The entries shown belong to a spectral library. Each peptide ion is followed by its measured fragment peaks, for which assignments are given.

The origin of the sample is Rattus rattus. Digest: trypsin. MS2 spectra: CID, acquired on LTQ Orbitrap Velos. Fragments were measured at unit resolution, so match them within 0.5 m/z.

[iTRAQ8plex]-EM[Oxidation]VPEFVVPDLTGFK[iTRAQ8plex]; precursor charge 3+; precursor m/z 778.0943
227.2,5
270.3,5
299.4,5
326.4,14
374.3,18
409.3,7
427.3,13
445.2,5
451.4,24 = y1
466.4,10
473.4,5
527.2,7
541.5,7 = y7²⁺
577.0,6 = b7²⁺
598.6,37 = y2
599.5,15 = y2 isotope
603.4,7
655.4,100 = y3
656.5,35 = y3 isotope
680.4,25 = b3
756.6,6 = y4
840.0,7
859.2,10 = b13-H2O²⁺
869.6,8 = y5
870.7,6 = y5 isotope
906.6,13 = b5
907.7,5 = b5 isotope
1014.8,9
1053.7,34 = b6
1054.7,11 = b6 isotope
1081.8,92 = y7
1082.7,39 = y7 isotope
1083.7,14
1152.8,20 = b7
1153.7,18 = b7 isotope
1180.8,10 = y8
1233.7,6 = b8-H2O
1251.8,73 = b8
1252.8,45 = b8 isotope
1253.8,28
Probability: 99%

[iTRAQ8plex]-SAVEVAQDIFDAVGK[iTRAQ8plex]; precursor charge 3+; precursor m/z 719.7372
201.3,5
203.2,5
205.2,5
219.3,5
244.2,16
263.3,4
264.4,3
305.3,4
315.1,4
447.5,5
451.4,20 = y1
504.5,4
507.3,4
508.3,100 = y2
509.3,13 = y2 isotope
510.3,5
562.4,10 = b3
607.5,24 = y3
608.7,8
610.0,4
676.5,3
678.6,12 = y4
690.4,5
691.6,6 = b4
692.7,3 = b4 isotope
776.3,5 = b12²⁺
790.7,12 = b5
791.7,4 = b5 isotope
793.6,9 = y5
794.6,5 = y5 isotope
861.7,13 = b6
862.8,4 = b6 isotope
918.5,3
940.7,7 = y6
970.7,5
988.7,3
1088.5,4
1104.8,11 = b8
1217.6,6 = b9
1218.7,6 = b9 isotope
Probability: 99%